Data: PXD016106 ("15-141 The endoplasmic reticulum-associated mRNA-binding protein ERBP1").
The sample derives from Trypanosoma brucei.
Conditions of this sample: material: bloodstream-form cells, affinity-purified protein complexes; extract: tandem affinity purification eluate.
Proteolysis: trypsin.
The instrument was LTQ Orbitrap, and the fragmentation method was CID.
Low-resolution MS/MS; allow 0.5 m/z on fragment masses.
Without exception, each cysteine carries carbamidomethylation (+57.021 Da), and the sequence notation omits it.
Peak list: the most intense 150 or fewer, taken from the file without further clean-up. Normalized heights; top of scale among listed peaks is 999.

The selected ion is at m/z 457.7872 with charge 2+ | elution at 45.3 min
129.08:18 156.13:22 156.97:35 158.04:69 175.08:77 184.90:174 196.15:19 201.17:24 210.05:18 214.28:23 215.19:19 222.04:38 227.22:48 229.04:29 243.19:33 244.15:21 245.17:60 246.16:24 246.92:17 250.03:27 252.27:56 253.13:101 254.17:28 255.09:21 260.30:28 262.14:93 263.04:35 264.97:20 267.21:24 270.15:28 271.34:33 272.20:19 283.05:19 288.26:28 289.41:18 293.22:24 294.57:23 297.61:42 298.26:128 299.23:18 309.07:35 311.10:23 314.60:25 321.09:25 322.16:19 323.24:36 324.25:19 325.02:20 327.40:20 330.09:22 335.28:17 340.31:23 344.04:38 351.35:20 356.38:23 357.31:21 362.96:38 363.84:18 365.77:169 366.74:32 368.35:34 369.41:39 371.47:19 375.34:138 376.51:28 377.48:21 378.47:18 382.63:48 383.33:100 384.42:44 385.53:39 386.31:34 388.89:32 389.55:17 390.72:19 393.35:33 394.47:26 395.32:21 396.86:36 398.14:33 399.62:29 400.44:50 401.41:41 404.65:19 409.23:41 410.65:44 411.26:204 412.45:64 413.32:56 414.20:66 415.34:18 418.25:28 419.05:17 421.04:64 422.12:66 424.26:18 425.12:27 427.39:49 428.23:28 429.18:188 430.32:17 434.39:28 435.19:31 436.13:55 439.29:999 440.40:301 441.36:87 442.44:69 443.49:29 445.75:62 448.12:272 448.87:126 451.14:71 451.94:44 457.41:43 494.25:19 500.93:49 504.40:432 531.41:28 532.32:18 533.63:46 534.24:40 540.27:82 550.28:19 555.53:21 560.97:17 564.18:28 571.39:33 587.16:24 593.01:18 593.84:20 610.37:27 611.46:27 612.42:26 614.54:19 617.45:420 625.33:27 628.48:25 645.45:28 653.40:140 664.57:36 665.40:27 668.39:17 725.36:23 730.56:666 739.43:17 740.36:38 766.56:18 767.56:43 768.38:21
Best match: LALIELSR
Estimated confidence: 0.99
Mods: none | Elemental formula: C41H75N11O12 | Calculated mass: 913.5597 Da | Bonds covered: 6 of 7 | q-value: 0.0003 | Observed mass: 913.560 Da | Order not shown by the fragments: L1-A2
Ions assigned:
y1	175.08
y2	262.14
y3	375.34
y4	504.40
y4 2+	253.13
y5	617.45
y6	730.56
y6 2+	365.77
b2	184.90
b3	298.26
b4	411.26
b5	540.27
b6	653.40
b7	740.36
a4	383.33
parent-H2O 2+	448.87
y3 M+1	376.51
b4 M+1	412.45